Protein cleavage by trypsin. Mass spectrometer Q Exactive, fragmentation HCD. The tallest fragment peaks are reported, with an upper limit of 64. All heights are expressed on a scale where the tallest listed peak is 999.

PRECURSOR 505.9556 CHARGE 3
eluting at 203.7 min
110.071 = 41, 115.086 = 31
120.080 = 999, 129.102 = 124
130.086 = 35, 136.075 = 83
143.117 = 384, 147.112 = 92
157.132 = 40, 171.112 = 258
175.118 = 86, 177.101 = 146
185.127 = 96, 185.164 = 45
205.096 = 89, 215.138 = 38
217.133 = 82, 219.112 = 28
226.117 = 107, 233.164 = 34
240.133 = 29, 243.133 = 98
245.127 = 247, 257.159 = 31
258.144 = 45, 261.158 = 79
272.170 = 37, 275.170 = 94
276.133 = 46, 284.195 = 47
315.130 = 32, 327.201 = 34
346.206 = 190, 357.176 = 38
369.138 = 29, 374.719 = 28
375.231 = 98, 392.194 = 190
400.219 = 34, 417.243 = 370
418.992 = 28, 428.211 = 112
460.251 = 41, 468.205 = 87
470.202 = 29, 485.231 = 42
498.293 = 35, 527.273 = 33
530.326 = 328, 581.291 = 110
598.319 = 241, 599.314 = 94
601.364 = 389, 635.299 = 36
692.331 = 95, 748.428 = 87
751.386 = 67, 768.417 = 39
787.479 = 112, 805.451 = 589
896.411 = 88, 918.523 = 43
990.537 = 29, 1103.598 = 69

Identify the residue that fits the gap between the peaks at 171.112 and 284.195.
That is a gap of 113.083, so it matches leucine or isoleucine (L/I) (residue mass 113.084).

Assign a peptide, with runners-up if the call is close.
{"AVIENALGFALAAQK": 0.99}

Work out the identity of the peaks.
120.080 is Imm-F | 805.451 is y8 | 601.364 is y6 | 143.117 is a2 | 417.243 is y4 | 530.326 is y5 | 171.112 is b2 | 598.319 is b6 | 346.206 is y3 | 177.101 is int(GF-CO) | 129.102 is y1-H2O | 428.211 is int(IENA) | 581.291 is b6-NH3 | 243.133 is int(IE) | 185.127 is int(AL) | 275.170 is y2 | 147.112 is y1 | 205.096 is int(GF) | 748.428 is y7 | 751.386 is b8-NH3 | 284.195 is b3 | 276.133 is int(GFA) | 258.144 is y2-NH3 | 157.132 is int(AL-CO) | 768.417 is b8 | 357.176 is int(IEN) | 215.138 is int(IE-CO) | 130.086 is y1-NH3 | 327.201 is int(ALAA) | 400.219 is y4-NH3 | 527.273 is b5 | 315.130 is int(ENA) | 257.159 is y2-H2O | 374.719 is y7++ | 219.112 is int(FA)

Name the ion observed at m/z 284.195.
The identity of the m/z 284.195 peak is b3: the first 3 residues (AVI), charge 1+.

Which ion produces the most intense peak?
At m/z 120.080 the ion is Imm-F, which denotes the immonium ion of phenylalanine.

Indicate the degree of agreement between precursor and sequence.
The error is -0.5 ppm relative to the theoretical m/z of 505.9558.

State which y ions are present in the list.
y1, y2, y3, y4, y5, y6, y7 and y8.